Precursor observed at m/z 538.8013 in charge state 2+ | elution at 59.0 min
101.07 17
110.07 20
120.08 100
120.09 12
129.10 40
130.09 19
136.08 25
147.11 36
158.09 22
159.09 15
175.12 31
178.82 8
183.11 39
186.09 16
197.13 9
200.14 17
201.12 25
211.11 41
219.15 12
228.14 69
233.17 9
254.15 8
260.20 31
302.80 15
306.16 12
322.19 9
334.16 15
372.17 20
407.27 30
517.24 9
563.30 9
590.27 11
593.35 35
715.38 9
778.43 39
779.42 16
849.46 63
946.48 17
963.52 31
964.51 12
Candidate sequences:
  LNAGQWFLK, probability 0.99
Mods: none
Bond coverage: 6 of 8
Order not shown by the fragments: L1-N2, G4-Q5
Annotation: 101.07: immonium Q | 120.08: immonium F | 129.10: y1-H2O | 130.09: y1-NH3 | 147.11: y1 | 158.09: int. NA-CO | 159.09: immonium W | 186.09: int. NA | 200.14: a2 | 211.11: b2-NH3 | 228.14: b2 | 260.20: y2 | 306.16: int. WF-CO | 334.16: int. WF | 372.17: int. GQW | 407.27: y3 | 593.35: y4 | 778.43: y6 | 849.46: y7 | 946.48: y8-NH3

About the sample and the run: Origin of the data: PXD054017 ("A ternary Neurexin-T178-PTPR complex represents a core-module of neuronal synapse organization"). The study's record names Mus musculus and Rattus norvegicus. Protease: trypsin. The fragments were produced by HCD.